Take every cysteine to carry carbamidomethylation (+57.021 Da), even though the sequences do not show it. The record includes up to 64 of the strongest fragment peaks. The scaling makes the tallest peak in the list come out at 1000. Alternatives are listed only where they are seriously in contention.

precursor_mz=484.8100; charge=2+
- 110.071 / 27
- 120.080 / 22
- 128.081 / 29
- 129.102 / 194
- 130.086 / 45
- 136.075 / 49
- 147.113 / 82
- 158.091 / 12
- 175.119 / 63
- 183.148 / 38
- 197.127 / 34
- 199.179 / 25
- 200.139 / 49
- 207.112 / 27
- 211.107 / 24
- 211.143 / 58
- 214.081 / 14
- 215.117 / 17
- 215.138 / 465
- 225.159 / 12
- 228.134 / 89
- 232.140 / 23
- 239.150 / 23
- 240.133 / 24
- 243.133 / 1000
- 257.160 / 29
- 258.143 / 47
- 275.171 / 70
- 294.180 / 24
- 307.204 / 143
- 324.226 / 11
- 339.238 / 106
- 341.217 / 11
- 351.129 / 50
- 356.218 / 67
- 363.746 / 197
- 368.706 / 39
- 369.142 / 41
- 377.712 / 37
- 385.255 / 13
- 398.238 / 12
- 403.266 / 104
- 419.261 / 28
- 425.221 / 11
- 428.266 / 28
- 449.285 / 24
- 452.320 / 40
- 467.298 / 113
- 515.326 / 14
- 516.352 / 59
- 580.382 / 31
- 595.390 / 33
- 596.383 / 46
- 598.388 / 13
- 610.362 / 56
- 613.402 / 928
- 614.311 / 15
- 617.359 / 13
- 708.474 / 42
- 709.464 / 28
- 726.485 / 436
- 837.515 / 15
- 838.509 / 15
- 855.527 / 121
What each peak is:
- 147.113: y1+
- 275.171: y2+
- 403.266: y3+
- 516.352: y4+
- 613.402: y5+
- 307.204: y5++
- 726.485: y6+
- 363.746: y6++
- 855.527: y7+
- 428.266: y7++
- 243.133: b2+
- 356.218: b3+
- 129.102: y1-H2O+
- 130.086: y1-NH3+
- 257.160: y2-H2O+
- 258.143: y2-NH3+
- 385.255: y3-H2O+
- 709.464: y6-NH3+
- 837.515: y7-H2O+
- 838.509: y7-NH3+
- 419.261: y7-H2O++
- 215.138: a2+
- 183.148: int. LP-CO
- 211.143: int. LP
- 324.226: int. LPL
- 339.238: int. PLK
- 452.320: int. LPLK
- 467.298: int. PLKQ
Interpretation: LELPLKQK [99%]
Calculated monoisotopic mass: 967.6066 Da
Precursor error: -1.2 ppm
Explained intensity: 81%
Protein match: Cullin-5 (CUL5, Q93034)
Position in protein: 385-392
Species: Homo sapiens
Observed mass: 967.605 Da
Order not shown by the fragments: none

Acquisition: The biological source of the sample is Homo sapiens. Peptides were generated by digestion with trypsin. Fragmentation by HCD.